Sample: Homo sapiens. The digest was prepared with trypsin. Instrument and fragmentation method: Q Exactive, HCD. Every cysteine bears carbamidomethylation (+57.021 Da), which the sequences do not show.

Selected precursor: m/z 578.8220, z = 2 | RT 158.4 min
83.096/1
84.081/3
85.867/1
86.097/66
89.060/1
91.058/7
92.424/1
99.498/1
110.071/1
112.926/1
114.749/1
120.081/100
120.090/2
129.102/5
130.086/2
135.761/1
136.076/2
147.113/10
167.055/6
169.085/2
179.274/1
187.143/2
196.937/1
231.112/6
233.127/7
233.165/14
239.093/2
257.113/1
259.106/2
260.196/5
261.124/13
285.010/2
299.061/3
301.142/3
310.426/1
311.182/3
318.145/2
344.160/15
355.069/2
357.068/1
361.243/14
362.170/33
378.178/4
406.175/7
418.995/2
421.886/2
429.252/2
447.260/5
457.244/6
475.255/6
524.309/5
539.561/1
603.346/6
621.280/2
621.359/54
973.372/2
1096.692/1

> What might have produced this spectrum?
#1 QFFIPYTIK (99%)

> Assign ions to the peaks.
147.113: y1, 260.196: y2, 361.243: y3, 524.309: y4, 621.359: y5, 311.182: y5^2+, 129.102: y1-H2O, 130.086: y1-NH3, 603.346: y5-H2O, 259.106: b2-NH3, 406.175: b3-NH3, 233.127: PY-CO internal, 261.124: PY internal, 344.160: PYT-H2O internal, 362.170: PYT internal, 475.255: IPYT internal, 84.081: imm(K-NH3), 86.097: imm(L/I), 120.081: imm(F), 136.076: imm(Y)

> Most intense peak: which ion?
You are looking at imm(F) at m/z 120.081, which corresponds to the immonium ion of phenylalanine.